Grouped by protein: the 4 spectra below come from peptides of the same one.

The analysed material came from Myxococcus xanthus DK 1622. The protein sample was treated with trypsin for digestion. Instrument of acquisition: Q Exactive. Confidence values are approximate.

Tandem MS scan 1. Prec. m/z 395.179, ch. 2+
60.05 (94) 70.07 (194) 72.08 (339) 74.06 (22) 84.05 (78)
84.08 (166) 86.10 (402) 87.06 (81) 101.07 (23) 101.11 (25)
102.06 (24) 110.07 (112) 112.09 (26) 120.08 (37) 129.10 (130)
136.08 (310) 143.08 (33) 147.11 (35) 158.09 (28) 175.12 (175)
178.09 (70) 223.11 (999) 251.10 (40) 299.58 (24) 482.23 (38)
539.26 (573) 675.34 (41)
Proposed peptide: SYGSYGR (95%)
Labelled peaks: 60.05 [a1], 112.09 [immonium R-NH3], 136.08 [immonium Y], 158.09 [y1-NH3], 175.12 [y1], 223.11 [a2], 251.10 [b2], 482.23 [y4], 539.26 [y5]

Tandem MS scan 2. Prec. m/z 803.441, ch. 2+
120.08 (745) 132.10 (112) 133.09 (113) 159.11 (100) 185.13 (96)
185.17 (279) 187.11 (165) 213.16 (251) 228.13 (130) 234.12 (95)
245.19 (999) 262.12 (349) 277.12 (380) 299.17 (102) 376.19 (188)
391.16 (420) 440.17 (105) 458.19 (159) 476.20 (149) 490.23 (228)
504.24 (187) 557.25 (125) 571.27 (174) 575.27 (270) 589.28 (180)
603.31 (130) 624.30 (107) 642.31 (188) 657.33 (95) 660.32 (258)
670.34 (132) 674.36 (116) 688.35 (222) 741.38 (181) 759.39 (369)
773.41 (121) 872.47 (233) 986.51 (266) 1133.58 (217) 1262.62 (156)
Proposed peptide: VSTDTALALNFEVLL (99%)
Labelled peaks: 120.08 [immonium F], 132.10 [y1], 159.11 [a2], 185.13 [internal-AL], 185.17 [internal-VL-CO], 187.11 [b2], 213.16 [internal-VL], 228.13 [internal-LN], 234.12 [internal-NF-CO], 245.19 [y2], 262.12 [internal-NF], 277.12 [internal-FE], 299.17 [internal-ALN], 376.19 [internal-FEV], 391.16 [internal-NFE], 490.23 [internal-NFEV], 504.24 [internal-LNFE], 557.25 [b6-H2O], 575.27 [b6], 670.34 [b7-H2O], 688.35 [b7], 741.38 [b8-H2O], 759.39 [b8], 872.47 [b9], 986.51 [b10], 1133.58 [b11], 1262.62 [b12]

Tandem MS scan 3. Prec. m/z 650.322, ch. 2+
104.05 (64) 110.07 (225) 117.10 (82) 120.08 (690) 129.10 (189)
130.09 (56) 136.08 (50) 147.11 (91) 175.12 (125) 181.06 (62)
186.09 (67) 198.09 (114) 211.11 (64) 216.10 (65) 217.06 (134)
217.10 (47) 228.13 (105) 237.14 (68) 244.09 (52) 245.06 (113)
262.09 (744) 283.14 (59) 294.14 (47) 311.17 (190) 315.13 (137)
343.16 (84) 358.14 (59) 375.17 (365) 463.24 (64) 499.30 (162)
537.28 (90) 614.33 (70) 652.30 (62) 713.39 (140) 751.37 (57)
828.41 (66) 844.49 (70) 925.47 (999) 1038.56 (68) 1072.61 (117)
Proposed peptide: M[+15.9949]NLPDVDLGGPR (99%)
Labelled peaks: 104.05 [immonium M], 175.12 [y1], 198.09 [b2-CH4SO], 228.13 [internal-NL], 245.06 [b2-NH3], 262.09 [b2], 311.17 [b3-CH4SO], 343.16 [internal-DLGG], 358.14 [b3-NH3], 375.17 [b3], 463.24 [y9++], 499.30 [y5], 614.33 [y6], 713.39 [y7], 828.41 [y8], 925.47 [y9], 1038.56 [y10]

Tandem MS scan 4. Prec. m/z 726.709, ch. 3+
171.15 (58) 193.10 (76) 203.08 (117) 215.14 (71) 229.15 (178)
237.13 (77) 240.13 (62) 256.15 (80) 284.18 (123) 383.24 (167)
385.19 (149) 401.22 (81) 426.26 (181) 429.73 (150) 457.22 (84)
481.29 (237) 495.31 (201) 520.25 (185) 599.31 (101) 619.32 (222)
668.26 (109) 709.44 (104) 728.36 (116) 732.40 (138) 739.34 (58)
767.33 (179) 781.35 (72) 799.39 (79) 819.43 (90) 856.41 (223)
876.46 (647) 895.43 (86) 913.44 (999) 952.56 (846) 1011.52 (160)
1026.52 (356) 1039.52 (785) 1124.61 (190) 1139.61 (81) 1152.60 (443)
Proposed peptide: RFTDVISGYLLGGAETDHVK (99%)
Labelled peaks: 229.15 [y2-NH3], 237.13 [internal-HV], 383.24 [y3], 401.22 [b7-H2O++], 429.73 [b8-H2O++], 457.22 [y9++], 520.25 [b4], 599.31 [y5], 619.32 [b5], 728.36 [y6], 732.40 [b6], 799.39 [y7], 819.43 [b7], 856.41 [y8], 876.46 [b8], 895.43 [y9-H2O], 913.44 [y9], 1011.52 [a9], 1026.52 [y10], 1039.52 [b9], 1124.61 [a10], 1139.61 [y11], 1152.60 [b10]

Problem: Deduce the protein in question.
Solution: DUF481 domain-containing protein (MXAN_6090, Q1CZE8).

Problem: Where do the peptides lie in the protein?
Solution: SYGSYGR (135-141), RFTDVISGYLLGGAETDHVK (170-189), MNLPDVDLGGPR (239-250), VSTDTALALNFEVLL (316-330).

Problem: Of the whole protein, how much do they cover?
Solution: In residues: 54 of 330, or 16%.